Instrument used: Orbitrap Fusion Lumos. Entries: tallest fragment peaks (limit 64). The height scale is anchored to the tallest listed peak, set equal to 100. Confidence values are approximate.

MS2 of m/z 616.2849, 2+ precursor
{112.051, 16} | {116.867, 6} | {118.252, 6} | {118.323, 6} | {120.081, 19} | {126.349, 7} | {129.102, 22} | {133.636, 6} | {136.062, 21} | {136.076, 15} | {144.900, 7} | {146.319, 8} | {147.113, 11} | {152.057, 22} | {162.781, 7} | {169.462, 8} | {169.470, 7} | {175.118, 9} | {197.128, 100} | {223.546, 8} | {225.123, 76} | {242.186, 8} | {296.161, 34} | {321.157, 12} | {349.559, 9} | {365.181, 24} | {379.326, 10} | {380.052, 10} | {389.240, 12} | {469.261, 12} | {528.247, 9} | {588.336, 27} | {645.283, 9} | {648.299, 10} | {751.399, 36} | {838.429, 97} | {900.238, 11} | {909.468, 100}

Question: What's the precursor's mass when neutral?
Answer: Taking the proton mass 1.00728 off the m/z and then multiplying by 2 gives 1230.555 Da.

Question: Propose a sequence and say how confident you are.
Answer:
1) (ac)-S(ph)IASYAQELK, confident, 99%

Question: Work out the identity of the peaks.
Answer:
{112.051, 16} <?> | {116.867, 6} <?> | {118.252, 6} <?> | {118.323, 6} <?> | {120.081, 19} <?> | {126.349, 7} <?> | {129.102, 22} <y1-H2O+> | {133.636, 6} <?> | {136.062, 21} <?> | {136.076, 15} <imm. Y> | {144.900, 7} <?> | {146.319, 8} <?> | {147.113, 11} <y1+> | {152.057, 22} <?> | {162.781, 7} <?> | {169.462, 8} <?> | {169.470, 7} <?> | {175.118, 9} <?> | {197.128, 100} <?> | {223.546, 8} <?> | {225.123, 76} <b2-H3PO4+> | {242.186, 8} <y2-H2O+> | {296.161, 34} <b3-H3PO4+> | {321.157, 12} <?> | {349.559, 9} <?> | {365.181, 24} <?> | {379.326, 10} <?> | {380.052, 10} <?> | {389.240, 12} <y3+> | {469.261, 12} <?> | {528.247, 9} <?> | {588.336, 27} <y5+> | {645.283, 9} <?> | {648.299, 10} <?> | {751.399, 36} <y6+> | {838.429, 97} <y7+> | {900.238, 11} <?> | {909.468, 100} <y8+>

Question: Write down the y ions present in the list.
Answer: y1, y3, y5, y6, y7 and y8.

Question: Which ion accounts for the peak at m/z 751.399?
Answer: mz=751.399; ion=y6+; description=the last 6 residues (YAQELK), charge 1+

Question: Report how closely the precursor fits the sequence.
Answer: Compared with the calculated m/z (616.2839), the error amounts to +1.6 ppm.